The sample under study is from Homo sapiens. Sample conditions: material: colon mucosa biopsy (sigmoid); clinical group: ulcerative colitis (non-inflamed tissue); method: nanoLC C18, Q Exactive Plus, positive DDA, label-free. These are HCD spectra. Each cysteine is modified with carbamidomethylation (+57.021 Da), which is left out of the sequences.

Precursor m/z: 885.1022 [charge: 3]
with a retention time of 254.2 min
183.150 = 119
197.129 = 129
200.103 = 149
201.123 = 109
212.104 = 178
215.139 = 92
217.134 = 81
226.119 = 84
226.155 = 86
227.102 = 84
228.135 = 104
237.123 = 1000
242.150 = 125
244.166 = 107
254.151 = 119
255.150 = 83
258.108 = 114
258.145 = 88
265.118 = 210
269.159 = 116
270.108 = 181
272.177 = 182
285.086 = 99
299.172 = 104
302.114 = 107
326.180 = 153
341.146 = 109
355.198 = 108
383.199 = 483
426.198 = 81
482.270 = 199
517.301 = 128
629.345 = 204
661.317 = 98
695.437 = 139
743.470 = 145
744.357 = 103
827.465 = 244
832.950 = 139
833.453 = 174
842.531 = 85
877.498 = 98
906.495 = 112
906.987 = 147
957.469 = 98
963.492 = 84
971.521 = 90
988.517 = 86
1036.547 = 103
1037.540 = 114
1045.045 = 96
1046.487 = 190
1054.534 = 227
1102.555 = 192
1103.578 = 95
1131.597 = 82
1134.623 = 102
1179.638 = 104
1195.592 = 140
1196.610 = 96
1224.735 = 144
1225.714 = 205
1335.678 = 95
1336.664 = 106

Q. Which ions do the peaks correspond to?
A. 228.14 is internal GGL | 237.12 is a(2) | 265.12 is b(2) | 269.16 is y(2) | 326.18 is y(3) | 383.20 is y(4) | 426.20 is internal PNVD | 482.27 is y(5) | 629.35 is y(6) | 744.36 is y(7) | 832.95 is y(15) 2+ | 833.45 is y(15) 2+ M+1 | 906.50 is y(16) 2+ | 957.47 is y(9) | 1054.53 is y(10)

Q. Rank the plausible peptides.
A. TYWDFEFPRPFLPNVDFVGGLH [confident]

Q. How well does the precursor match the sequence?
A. Calculation gives m/z 885.1007, hence an error of +1.7 ppm.